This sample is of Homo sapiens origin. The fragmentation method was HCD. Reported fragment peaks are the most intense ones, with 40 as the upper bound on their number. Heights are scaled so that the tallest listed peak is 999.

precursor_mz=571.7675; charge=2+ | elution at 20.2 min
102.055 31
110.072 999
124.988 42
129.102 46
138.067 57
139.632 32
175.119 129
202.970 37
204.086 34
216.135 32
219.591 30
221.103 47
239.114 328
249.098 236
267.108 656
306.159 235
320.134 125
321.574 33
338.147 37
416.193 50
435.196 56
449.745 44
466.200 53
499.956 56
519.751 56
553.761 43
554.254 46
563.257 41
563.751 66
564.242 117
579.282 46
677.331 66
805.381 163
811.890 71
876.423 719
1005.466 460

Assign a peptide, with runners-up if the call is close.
{"HEAQIQ[+0.9840]EMR": "99%"}

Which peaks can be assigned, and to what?
y1 175.119, y2 306.159, y3 435.196, y4 564.242, y5 677.331, y6 805.381, y7 876.423, y8 1005.466, b2 267.108, b3 338.147, b4 466.200, b5 579.282, b2-H2O 249.098, b3-H2O 320.134, a2 239.114, precursor-NH3++ 563.257, E immonium 102.055, H immonium 110.072

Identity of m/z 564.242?
m/z: 564.242 | Ion: y4 | Description: the last 4 residues (QEMR), charge 1+

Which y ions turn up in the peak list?
y1, y2, y3, y4, y5, y6, y7 and y8.

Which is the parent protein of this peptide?
Myosin-9 (MYH9, P35579), residues 1183 to 1191.